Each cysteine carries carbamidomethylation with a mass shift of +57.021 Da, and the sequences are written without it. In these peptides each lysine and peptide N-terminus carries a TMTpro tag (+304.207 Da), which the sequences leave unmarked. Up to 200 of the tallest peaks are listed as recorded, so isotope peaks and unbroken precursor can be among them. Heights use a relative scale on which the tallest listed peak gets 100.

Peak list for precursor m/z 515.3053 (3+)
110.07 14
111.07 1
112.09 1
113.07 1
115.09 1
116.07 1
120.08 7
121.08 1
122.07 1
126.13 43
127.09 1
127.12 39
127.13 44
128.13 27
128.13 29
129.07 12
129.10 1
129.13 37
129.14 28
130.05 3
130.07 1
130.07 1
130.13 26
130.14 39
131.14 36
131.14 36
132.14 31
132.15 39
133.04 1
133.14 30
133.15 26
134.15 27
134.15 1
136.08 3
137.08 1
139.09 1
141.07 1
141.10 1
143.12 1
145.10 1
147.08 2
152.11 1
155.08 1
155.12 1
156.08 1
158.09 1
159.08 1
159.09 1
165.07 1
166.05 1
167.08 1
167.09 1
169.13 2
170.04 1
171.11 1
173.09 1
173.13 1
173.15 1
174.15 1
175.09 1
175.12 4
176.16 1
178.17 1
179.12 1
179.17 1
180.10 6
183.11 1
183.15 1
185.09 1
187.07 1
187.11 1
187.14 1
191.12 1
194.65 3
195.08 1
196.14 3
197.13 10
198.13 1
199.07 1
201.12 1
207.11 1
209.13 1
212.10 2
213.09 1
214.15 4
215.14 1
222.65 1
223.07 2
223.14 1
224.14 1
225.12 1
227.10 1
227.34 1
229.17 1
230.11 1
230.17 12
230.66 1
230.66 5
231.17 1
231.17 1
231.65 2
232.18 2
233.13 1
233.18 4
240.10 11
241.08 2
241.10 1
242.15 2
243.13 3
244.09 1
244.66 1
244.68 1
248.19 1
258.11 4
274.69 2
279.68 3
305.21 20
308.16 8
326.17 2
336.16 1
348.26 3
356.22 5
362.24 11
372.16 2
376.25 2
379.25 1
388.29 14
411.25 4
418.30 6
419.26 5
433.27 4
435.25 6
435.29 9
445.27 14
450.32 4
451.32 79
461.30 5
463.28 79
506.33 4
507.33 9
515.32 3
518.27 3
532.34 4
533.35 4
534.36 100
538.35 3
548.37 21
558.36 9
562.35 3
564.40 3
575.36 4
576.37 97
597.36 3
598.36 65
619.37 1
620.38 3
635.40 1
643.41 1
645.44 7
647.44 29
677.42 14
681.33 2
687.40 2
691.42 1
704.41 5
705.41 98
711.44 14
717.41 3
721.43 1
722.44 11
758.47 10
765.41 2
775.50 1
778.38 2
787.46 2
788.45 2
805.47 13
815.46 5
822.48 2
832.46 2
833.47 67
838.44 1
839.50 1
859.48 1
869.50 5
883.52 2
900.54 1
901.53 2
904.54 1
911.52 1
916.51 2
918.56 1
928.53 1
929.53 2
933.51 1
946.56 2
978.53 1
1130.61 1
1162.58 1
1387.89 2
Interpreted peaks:
- 451.32: y1 +K
- 598.36: y2 +M(ox)
- 711.44: y3 +I
- 356.22: y3^2+
- 839.50: y4 +Q
- 362.24: b1 +G
- 463.28: b2 +T
- 576.37: b3 +L
- 705.41: b4 +E
- 833.47: b5 +Q
- 946.56: b6 +I
- 534.36: y2-CH4SO
- 647.44: y3-CH4SO
- 775.50: y4-CH4SO
- 822.48: y4-NH3
- 904.54: y5-CH4SO
- 445.27: b2-H2O
- 558.36: b3-H2O
- 687.40: b4-H2O
- 815.46: b5-H2O
- 928.53: b6-H2O
- 929.53: b6-NH3
- 435.29: a2
- 548.37: a3
- 677.42: a4
- 805.47: a5
- 918.56: a6
- 187.14: internal TL-CO
- 197.13: internal TL-H2O
- 214.15: internal QI-CO
- 215.14: internal TL
- 225.12: internal LE-H2O
- 230.11: internal EQ-CO
- 240.10: internal EQ-H2O
- 242.15: internal QI
- 243.13: internal LE
- 258.11: internal EQ
- 305.21: whole tag
- 126.13: tag reporter
- 127.12: tag reporter
- 127.13: tag reporter
- 128.13: tag reporter
- 128.13: tag reporter
- 129.13: tag reporter
- 129.14: tag reporter
- 130.13: tag reporter
- 130.14: tag reporter
- 131.14: tag reporter
- 131.14: tag reporter
- 132.14: tag reporter
- 132.15: tag reporter
- 133.14: tag reporter
- 133.15: tag reporter
- 134.15: tag reporter
- 134.15: tag reporter
- 198.13: internal TL-H2O M+1
- 241.10: internal EQ-H2O M+1
Top candidate: GTLEQIM(ox)K (confidence 99%)
Modified residues: oxidation on M7
Precursor mass error: +0.3 ppm
Explained intensity: 80%
Bond coverage: 7 of 7
Measured neutral mass: 1542.894 Da
Residues the ladder does not order: none

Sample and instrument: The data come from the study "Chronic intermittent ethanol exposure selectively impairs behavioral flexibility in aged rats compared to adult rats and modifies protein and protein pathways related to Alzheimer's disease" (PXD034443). Source organism: Rattus norvegicus. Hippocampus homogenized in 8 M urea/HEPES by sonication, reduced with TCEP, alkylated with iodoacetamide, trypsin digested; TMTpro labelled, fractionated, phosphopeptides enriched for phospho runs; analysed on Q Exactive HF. enzyme=trypsin. Instrument: Q Exactive HF.